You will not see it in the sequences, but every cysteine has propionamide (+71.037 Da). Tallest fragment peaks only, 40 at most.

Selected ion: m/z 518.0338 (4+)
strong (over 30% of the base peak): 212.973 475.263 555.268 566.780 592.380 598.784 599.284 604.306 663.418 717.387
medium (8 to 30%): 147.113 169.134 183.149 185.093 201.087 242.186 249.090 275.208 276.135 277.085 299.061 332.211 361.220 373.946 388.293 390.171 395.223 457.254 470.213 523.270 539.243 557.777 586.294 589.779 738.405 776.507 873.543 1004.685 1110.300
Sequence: M(ox)ELLHPLGSDSPIAGFLKK
Probability: 0.99
Modifications: oxidation on M1
Calculated monoisotopic mass: 2068.1027 Da
Explained intensity: 50%
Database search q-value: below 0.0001
Source protein: Methylmalonyl-CoA epimerase, mitochondrial (MCEE, Q2KIZ3)
Position in protein: 95-113
Order not shown by the fragments: M1-E2, L4-D10, G15-F16
Fragment matches: y1 (147.113) | int(SP) (185.093) | int(LK) (242.186) | a2 (249.090) | y2 (275.208) | int(AGF) (276.135) | b2 (277.085) | y6²⁺ (332.211) | y3 (388.293) | b3 (390.171) | b10²⁺ (555.268) | b11-H2O²⁺ (589.779) | y5 (592.380) | b11²⁺ (598.784) | b11²⁺ 13C (599.284) | y6 (663.418) | y7 (776.507) | y8 (873.543)

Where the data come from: The sample was sourced from Bos taurus. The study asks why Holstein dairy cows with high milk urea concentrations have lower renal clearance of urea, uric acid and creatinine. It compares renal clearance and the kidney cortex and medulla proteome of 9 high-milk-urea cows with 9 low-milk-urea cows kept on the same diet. Conditions of this sample: strain: German Holstein; material: kidney cortex and medulla; medium: total mixed ration, 15% crude protein. The proteins were cleaved with trypsin. Spectra were acquired on Q Exactive HF.